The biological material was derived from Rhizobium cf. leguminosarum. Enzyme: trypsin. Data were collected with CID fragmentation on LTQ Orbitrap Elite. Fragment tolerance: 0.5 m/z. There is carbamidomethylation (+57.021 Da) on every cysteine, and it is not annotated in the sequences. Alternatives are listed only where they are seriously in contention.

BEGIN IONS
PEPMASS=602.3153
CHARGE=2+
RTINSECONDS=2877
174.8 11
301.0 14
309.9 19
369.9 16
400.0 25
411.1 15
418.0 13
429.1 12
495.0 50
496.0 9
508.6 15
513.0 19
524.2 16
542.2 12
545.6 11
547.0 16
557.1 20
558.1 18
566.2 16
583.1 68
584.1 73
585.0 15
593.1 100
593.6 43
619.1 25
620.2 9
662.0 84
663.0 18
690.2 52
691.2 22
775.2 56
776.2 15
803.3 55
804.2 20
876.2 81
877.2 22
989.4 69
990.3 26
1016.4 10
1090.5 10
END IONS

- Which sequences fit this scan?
  ITLTLDEENR (prob. 99%)

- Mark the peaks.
  593.1: parent-H2O++, 662.0: y5+, 876.2: y7+, 989.4: y8+, 775.2: y6+, 495.0: y8++, 990.3: y8+ M+1, 400.0: y3-H2O+, 877.2: y7+ M+1, 309.9: b3-H2O+, 663.0: y5+ M+1, 524.2: b5-H2O+, 547.0: y4+, 411.1: b4-H2O+, 776.2: y6+ M+1, 418.0: y3+, 429.1: b4+, 542.2: b5+, 174.8: y1+, 545.6: y9++, 1090.5: y9+

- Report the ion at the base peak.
  Ion: parent-H2O++. m/z: 593.1. Corresponds to the whole peptide after loss of water.

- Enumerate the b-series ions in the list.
  b4 and b5.

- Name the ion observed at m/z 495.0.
  m/z 495.0, ion y8++, the last 8 residues (LTLDEENR), charge 2+.